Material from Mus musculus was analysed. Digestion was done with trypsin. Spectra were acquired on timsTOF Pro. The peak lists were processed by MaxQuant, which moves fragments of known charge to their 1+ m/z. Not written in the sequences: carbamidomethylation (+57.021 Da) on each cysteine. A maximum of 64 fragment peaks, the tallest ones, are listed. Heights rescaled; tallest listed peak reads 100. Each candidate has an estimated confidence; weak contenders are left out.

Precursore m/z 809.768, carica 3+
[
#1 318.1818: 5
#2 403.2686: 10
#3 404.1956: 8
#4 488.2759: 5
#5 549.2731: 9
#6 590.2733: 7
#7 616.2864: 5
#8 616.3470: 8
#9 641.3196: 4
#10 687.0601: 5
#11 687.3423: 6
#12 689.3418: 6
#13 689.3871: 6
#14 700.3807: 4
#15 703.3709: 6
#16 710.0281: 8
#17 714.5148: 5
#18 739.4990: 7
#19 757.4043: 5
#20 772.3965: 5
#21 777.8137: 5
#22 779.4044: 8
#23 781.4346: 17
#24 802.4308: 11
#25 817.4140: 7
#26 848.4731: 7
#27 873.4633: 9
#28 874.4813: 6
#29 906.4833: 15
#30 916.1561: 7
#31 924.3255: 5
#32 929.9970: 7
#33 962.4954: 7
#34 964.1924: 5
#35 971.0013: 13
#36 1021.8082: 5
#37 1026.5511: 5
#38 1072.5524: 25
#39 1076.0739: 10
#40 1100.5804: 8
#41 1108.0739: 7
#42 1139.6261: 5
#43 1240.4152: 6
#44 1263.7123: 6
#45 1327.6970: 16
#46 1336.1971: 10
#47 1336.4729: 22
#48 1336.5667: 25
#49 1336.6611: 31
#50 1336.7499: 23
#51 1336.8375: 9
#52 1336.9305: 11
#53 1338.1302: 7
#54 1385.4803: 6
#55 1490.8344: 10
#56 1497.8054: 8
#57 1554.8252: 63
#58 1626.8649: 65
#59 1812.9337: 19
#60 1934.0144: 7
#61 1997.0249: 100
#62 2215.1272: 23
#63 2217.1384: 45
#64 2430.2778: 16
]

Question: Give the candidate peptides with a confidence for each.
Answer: IVAFGQWAGVAGMINILHGM(ox)GLR (0.99)

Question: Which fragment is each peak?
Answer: 318.1818 internal-VAF; 404.1956 internal-AFGQ; 616.3470 b6; 802.4308 b7; 873.4633 b8; 874.4813 y17-CH4SO 2+; 906.4833 y17 2+; 1026.5511 y9; 1072.5524 y20 2+; 1076.0739 y21-CH4SO 2+; 1100.5804 b11; 1108.0739 y21 2+; 1139.6261 y10; 1327.6970 y12; 1490.8344 y15-CH4SO; 1497.8054 y14; 1554.8252 y15; 1997.0249 y19; 2215.1272 y21

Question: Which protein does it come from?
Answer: Alpha-aminoadipic semialdehyde synthase, mitochondrial (Aass, Q99K67), residues 147 to 169.

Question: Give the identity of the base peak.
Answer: m/z 1997.0249 is labelled y19, which refers to the last 19 residues (GQWAGVAGMINILHGMGLR), charge 1+.

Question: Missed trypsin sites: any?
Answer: It has none.

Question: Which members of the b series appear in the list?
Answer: b6, b7, b8 and b11.